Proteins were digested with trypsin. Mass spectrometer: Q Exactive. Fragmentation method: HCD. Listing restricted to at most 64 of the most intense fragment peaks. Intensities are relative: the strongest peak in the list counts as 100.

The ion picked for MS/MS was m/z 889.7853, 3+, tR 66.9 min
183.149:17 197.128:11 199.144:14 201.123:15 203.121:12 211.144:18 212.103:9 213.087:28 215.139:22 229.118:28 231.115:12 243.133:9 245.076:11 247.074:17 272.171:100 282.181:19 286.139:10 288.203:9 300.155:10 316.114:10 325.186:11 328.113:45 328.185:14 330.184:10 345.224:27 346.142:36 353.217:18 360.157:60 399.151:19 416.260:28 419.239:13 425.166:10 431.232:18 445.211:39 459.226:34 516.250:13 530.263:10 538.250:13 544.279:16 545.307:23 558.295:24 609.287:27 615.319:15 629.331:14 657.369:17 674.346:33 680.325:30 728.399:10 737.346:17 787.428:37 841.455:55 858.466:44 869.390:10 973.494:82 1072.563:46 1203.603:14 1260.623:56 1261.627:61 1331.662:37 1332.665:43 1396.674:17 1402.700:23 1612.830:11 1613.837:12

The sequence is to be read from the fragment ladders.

The neutral mass is 2666.334 Da for the 3+ precursor at m/z 889.7853.

y ladder from the C-terminus, baseline water + proton = 19.018:
y2 288.203: +269.185 = a gap that could be L/I + R
y3 345.224: +57.021 = G
y4 416.260: +71.036 = A
y5 545.307: +129.047 = E
y6 674.346: +129.039 = E
y7 787.428: +113.082 = L/I
y8 858.466: +71.038 = A
y9 973.494: +115.028 = D
y10 1072.563: +99.069 = V
y11 1203.603: +131.040 = M
y12 1260.623: +57.020 = G
y13 1331.662: +71.039 = A
y14 1402.700: +71.038 = A
y16 1612.830: +210.130 = a gap that could be L/I + P
Remainder from the last y ion to MH+: 1054.51 = a gap, not read here

b ions: N-terminus first, starting mass one proton (1.007):
b2 229.118: +228.111 = a gap that could be D + L/I, or E + V, or M + P
b3 360.157: +131.039 = M
b4 459.226: +99.069 = V
b5 558.295: +99.069 = V
b6 657.369: +99.074 = V
b7 728.399: +71.030 = A

Joining the ladders at b 728.399 and y 1612.830: 327.12 = a gap, not read here

Partial sequence: {228.111}MVVVA{327.12}{210.130}AAGMVDALEEAG{269.185}. L is written for L/I.

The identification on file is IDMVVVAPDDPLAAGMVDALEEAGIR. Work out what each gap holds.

ID accounts for the 228.111 gap (calc. 228.111).
PDD accounts for the 327.12 gap (calc. 327.107).
PL accounts for the 210.130 gap (calc. 210.137).
IR accounts for the 269.185 gap (calc. 269.185).
Peptide mass: 2666.330 Da (calculated).

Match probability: 99%
Fragment matches: 183.149 is int. PL-CO | 199.144 is int. VV | 201.123 is a2 | 203.121 is int. MV-CO | 211.144 is int. PL | 213.087 is int. PD | 215.139 is int. LE-CO | 229.118 is b2 | 231.115 is int. MV | 243.133 is int. LE | 247.074 is int. DM | 282.181 is int. PLA | 286.139 is int. VDA | 288.203 is y2 | 300.155 is int. DAL | 328.113 is int. PDD | 330.184 is int. MVV | 345.224 is y3 | 346.142 is int. DMV | 353.217 is int. PLAA | 360.157 is b3 | 399.151 is int. APDD | 416.260 is y4 | 425.166 is int. PDDP | 431.232 is a4 | 445.211 is int. DMVV | 459.226 is b4 | 538.250 is int. PDDPL | 545.307 is y5 | 558.295 is b5 | 609.287 is int. PDDPLA | 657.369 is b6 | 674.346 is y6 | 728.399 is b7 | 787.428 is y7 | 858.466 is y8 | 973.494 is y9 | 1072.563 is y10 | 1203.603 is y11 | 1260.623 is y12 | 1261.627 is y12 iso1 | 1331.662 is y13 | 1332.665 is y13 iso1 | 1402.700 is y14 | 1612.830 is y16 | 1613.837 is y16 iso1